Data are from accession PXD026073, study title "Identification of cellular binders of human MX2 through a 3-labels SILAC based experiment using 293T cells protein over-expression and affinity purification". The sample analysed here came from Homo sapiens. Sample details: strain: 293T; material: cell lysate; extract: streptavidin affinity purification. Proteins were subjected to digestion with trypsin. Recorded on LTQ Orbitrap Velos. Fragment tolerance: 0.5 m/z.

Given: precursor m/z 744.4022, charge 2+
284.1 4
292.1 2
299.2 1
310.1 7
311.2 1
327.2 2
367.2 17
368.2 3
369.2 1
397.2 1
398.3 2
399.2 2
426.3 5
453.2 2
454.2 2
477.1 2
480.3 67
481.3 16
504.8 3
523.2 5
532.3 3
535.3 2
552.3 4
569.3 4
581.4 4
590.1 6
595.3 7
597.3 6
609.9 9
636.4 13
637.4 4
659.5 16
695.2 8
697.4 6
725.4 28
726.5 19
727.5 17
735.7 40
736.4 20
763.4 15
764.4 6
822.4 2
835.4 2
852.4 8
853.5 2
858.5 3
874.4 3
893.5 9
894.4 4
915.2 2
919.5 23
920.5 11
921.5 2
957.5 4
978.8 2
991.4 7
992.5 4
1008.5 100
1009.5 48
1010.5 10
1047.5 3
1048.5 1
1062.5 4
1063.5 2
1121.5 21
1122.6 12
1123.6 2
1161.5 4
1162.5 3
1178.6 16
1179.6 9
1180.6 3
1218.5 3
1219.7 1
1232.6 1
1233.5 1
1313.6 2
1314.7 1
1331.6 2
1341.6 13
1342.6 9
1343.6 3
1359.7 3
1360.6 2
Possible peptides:
1. RVAVGNQPADIGYK - almost certain
Modifications: none
Chemical formula: C65H106N20O20
Theoretical neutral mass: 1486.7892 Da
Matched intensity: 66%
Bond coverage: 10 of 13
Measured neutral mass: 1486.790 Da
Residues whose order the peaks leave open: R1-A3, G5-N6
Fragment ions: 1008.5 -> b10 | 480.3 -> y4 | 1009.5 -> b10 iso1 | 735.7 -> parent-H2O²⁺ | 725.4 -> b7 | 1121.5 -> b11 | 367.2 -> y3 | 1178.6 -> b12 | 481.3 -> y4 iso1 | 763.4 -> y7 | 1341.6 -> b13 | 1122.6 -> b11 iso1 | 1179.6 -> b12 iso1 | 893.5 -> b9 | 1342.6 -> b13 iso1 | 595.3 -> y5 | 991.4 -> b10-NH3 | 764.4 -> y7 iso1 | 697.4 -> a7 | 597.3 -> b6 | 426.3 -> b4 | 894.4 -> b9 iso1 | 1062.5 -> y10 | 569.3 -> a6 | 992.5 -> b10-NH3 iso1 | 368.2 -> y3 iso1 | 874.4 -> y8-NH3 | 1063.5 -> y10 iso1 | 398.3 -> a4 | 327.2 -> b3 | 822.4 -> b8 | 292.1 -> y2-H2O | 299.2 -> a3